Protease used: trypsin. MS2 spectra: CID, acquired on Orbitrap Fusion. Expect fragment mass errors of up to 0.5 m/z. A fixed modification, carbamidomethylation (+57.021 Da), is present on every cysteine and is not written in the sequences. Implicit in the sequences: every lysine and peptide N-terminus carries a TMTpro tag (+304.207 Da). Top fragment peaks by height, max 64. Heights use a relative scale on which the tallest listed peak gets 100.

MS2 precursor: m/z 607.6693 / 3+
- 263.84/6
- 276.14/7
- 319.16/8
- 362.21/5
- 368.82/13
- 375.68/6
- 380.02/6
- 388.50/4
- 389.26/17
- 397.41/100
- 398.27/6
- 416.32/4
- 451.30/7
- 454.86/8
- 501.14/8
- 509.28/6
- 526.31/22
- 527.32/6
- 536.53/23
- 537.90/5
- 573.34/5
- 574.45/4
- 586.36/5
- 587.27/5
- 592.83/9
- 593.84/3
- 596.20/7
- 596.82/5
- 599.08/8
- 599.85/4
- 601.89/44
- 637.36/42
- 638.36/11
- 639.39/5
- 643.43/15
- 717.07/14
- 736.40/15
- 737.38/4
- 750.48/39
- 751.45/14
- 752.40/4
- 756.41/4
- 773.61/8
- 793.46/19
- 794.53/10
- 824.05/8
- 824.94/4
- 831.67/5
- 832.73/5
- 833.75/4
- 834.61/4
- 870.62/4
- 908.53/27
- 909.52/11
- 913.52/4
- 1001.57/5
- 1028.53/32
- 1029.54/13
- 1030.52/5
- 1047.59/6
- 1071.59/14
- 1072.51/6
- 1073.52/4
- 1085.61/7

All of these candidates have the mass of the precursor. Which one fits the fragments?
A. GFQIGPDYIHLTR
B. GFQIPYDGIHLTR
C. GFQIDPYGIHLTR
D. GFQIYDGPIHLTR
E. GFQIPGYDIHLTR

The peptide is GFQIYDGPIHLTR (D).

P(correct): 0.99
Matched peaks: y2 (276.14), b1 (362.21), y6^2 (368.82), y3 (389.26), y7^2 (397.41), y8^2 (454.86), y4 (526.31), y9^2 (536.53), y10^2 (592.83), precursor-18^3 (601.89), b3 (637.36), b3+i (638.36), b10^2 (717.07), y6 (736.40), y6+i (737.38), b4 (750.48), b4+i (751.45), b11^2 (773.61), y7 (793.46), y7+i (794.53), b12^2 (824.05), y8 (908.53), y8+i (909.52), b5 (913.52), b6 (1028.53), b6+i (1029.54), y9 (1071.59), y9+i (1072.51), b7 (1085.61)